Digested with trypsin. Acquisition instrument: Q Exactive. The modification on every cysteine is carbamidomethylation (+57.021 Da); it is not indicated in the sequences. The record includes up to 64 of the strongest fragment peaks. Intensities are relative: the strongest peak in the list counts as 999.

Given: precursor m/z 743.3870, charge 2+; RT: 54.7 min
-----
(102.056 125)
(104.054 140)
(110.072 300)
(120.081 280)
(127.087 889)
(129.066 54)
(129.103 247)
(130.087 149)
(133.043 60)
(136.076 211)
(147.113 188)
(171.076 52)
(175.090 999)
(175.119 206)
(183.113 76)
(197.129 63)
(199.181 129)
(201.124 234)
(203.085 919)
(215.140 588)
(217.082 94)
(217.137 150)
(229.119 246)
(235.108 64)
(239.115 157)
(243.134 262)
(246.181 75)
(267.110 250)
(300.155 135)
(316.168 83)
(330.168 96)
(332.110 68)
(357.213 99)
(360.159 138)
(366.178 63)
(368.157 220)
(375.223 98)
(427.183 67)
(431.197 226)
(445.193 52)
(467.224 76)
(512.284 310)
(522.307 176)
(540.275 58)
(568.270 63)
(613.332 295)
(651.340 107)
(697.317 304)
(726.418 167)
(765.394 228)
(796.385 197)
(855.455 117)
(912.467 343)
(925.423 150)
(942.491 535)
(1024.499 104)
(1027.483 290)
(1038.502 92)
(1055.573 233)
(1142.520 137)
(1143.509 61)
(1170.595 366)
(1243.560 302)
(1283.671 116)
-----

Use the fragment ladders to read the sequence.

Charge 2+ and m/z 743.3870 put the neutral mass of the precursor at 1484.759 Da.

The y ladder begins at 19.018 (water plus a proton) and is read from the C-terminus:
y1 147.113: +128.095 = K
y2 246.181: +99.068 = V
y3 375.223: +129.042 = E
y4 512.284: +137.061 = H
y5 613.332: +101.048 = T
y6 726.418: +113.086 = L/I
y7 855.455: +129.037 = E
y8 942.491: +87.036 = S
y9 1055.573: +113.082 = L/I
y10 1170.595: +115.022 = D
y11 1283.671: +113.076 = L/I
End of the y ladder to MH+: 202.10 = maybe A + M, or T + T; order not shown

b ions read from the N-terminal end; the starting point is a proton (1.007):
b2 203.085: +202.078 = maybe A + M, or D + S, or T + T; order not shown
b3 316.168: +113.083 = L/I
b4 431.197: +115.029 = D

Together the steps give [gap 202.078]LDLSELTHEVK, with each open stretch written as its mass. L is written for L/I.

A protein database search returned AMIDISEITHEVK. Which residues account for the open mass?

Gap 202.078 -> AM (202.078)
Its calculated mass is 1484.754 Da, and the precursor gives 1484.759.

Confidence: almost certain
Labelled peaks: 102.056 immonium E, 104.054 immonium M, 110.072 immonium H, 129.103 y1-H2O+, 130.087 y1-NH3+, 147.113 y1+, 175.090 a2+, 183.113 int IS-H2O, 197.129 int IT-H2O, 201.124 int IS, 203.085 b2+, 215.140 int IT, 217.082 int SE, 229.119 int ID, 239.115 int TH, 246.181 y2+, 267.110 int HE, 316.168 b3+, 330.168 int ISE, 357.213 y3-H2O+, 360.159 int MID, 366.178 int HEV, 368.157 int THE, 375.223 y3+, 431.197 b4+, 445.193 int DISE, 467.224 int THEV, 512.284 y4+, 613.332 y5+, 726.418 y6+, 855.455 y7+, 942.491 y8+, 1055.573 y9+, 1170.595 y10+, 1283.671 y11+
Probable co-eluting peptide: LETDDFNESFIR, charge 2, m/z 743.35; its peaks: 175.119 y1+, 243.134 b2+, 522.307 y4+, 765.394 y6+, 1027.483 y8+, 1243.560 y10+